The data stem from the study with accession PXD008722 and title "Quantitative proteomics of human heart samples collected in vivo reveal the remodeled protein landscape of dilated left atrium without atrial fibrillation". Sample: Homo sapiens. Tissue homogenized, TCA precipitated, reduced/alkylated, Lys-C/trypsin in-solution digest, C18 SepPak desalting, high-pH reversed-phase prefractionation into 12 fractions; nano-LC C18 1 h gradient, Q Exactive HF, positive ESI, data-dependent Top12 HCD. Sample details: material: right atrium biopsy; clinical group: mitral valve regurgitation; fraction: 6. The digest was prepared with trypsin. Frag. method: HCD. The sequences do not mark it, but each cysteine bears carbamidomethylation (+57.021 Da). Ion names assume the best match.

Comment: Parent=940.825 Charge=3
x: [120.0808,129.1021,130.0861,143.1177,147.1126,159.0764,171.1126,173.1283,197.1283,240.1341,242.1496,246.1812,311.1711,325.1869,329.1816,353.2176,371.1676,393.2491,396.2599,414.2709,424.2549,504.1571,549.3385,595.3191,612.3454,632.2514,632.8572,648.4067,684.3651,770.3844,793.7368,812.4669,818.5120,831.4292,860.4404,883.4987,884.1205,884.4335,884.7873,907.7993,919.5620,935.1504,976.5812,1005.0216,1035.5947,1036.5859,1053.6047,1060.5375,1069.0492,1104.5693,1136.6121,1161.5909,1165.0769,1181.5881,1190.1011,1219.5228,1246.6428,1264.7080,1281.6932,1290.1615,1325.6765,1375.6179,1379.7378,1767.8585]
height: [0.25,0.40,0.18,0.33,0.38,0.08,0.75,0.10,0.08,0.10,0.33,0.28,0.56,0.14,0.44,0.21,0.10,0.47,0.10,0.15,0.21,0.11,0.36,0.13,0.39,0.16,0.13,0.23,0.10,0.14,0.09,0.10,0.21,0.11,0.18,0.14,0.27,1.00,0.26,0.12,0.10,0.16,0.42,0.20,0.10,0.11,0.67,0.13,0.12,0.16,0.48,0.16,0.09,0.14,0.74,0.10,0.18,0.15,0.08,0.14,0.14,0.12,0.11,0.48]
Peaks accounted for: imm(F) = 120.0808, y(1)-H2O = 129.1021, y(1)-NH3 = 130.0861, a(2) = 143.1177, y(1) = 147.1126, int(AS) = 159.0764, b(2) = 171.1126, y(3)²⁺ = 197.1283, b(3) = 242.1496, y(2) = 246.1812, b(4)-H2O = 311.1711, b(4) = 329.1816, int(GNAQ) = 371.1676, y(3) = 393.2491, b(5)-H2O = 424.2549, int(PMCD) = 504.1571, y(5) = 549.3385, b(7)-H2O = 595.3191, int(PMCDK) = 632.2514, y(12)²⁺ = 632.8572, y(6) = 648.4067, b(8) = 684.3651, y(14)²⁺ = 770.3844, y(8) = 818.5120, y(24)³⁺ = 860.4404, y(25)³⁺ = 884.1205, y(16)²⁺ = 884.4335, y(26)³⁺ = 907.7993, y(9) = 919.5620, p-NH3³⁺ = 935.1504, y(10) = 976.5812, y(18)²⁺ = 1005.0216, b(11)-H2O = 1035.5947, b(11)-NH3 = 1036.5859, b(11) = 1053.6047, y(19)-NH3²⁺ = 1060.5375, y(19)²⁺ = 1069.0492, y(20)²⁺ = 1104.5693, y(11) = 1136.6121, y(21)²⁺ = 1161.5909, b(23)²⁺ = 1165.0769, y(22)-NH3²⁺ = 1181.5881, y(22)²⁺ = 1190.1011, y(23)²⁺ = 1246.6428, y(12) = 1264.7080, b(13) = 1281.6932, y(24)²⁺ = 1290.1615, y(25)²⁺ = 1325.6765, y(13) = 1379.7378, y(16) = 1767.8585
Candidate sequences:
1. VAASIGNAQKLPMCDKCGTGIVGVFVK | near certain
Modifications: only the fixed ones
Elemental formula: C122H206N34O36S3
Monoisotopic mass: 2819.4496 Da
Bond coverage: 23 of 26
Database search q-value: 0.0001
Protein's organism: Homo sapiens
Precursor neutral mass: 2819.453 Da